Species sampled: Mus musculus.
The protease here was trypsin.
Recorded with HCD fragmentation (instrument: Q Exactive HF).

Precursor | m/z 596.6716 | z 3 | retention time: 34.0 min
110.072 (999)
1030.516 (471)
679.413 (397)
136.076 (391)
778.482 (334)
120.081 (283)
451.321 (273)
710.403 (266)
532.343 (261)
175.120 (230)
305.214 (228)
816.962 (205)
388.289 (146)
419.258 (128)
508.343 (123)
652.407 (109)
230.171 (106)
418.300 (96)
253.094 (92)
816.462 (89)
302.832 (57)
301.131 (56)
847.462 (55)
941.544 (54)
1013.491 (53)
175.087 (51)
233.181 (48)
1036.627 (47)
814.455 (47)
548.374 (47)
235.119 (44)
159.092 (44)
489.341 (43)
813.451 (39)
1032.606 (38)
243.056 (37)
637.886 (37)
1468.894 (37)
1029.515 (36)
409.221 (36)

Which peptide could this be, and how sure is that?
(+304.21)-NLFVYHDSGK(+304.21)
Reliability: 0.99
Could also be: n/a

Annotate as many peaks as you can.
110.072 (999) [imm(H)]
1030.516 (471) [?]
679.413 (397) [b3]
136.076 (391) [imm(Y)]
778.482 (334) [b4]
120.081 (283) [imm(F)]
451.321 (273) [y1]
710.403 (266) [y4]
532.343 (261) [b2]
175.120 (230) [?]
305.214 (228) [cleaved tag]
816.962 (205) [?]
388.289 (146) [?]
419.258 (128) [b1]
508.343 (123) [y2]
652.407 (109) [?]
230.171 (106) [?]
418.300 (96) [?]
253.094 (92) [int. HD]
816.462 (89) [?]
302.832 (57) [?]
301.131 (56) [int. YH]
847.462 (55) [y5]
941.544 (54) [b5]
1013.491 (53) [?]
175.087 (51) [?]
233.181 (48) [?]
1036.627 (47) [?]
814.455 (47) [?]
548.374 (47) [?]
235.119 (44) [?]
159.092 (44) [?]
489.341 (43) [?]
813.451 (39) [?]
1032.606 (38) [?]
243.056 (37) [?]
637.886 (37) [?]
1468.894 (37) [?]
1029.515 (36) [?]
409.221 (36) [?]

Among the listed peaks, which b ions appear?
b1, b2, b3, b4 and b5.

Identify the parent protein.
Arf-GAP with dual PH domain-containing protein 2 (Adap2, Q8R2V5), residues 210 to 219.

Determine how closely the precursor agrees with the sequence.
Calculated m/z: 596.6694; error: +3.7 ppm.

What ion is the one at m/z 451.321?
m/z 451.321 is identified as y1, representing the last residue (K), charge 1+.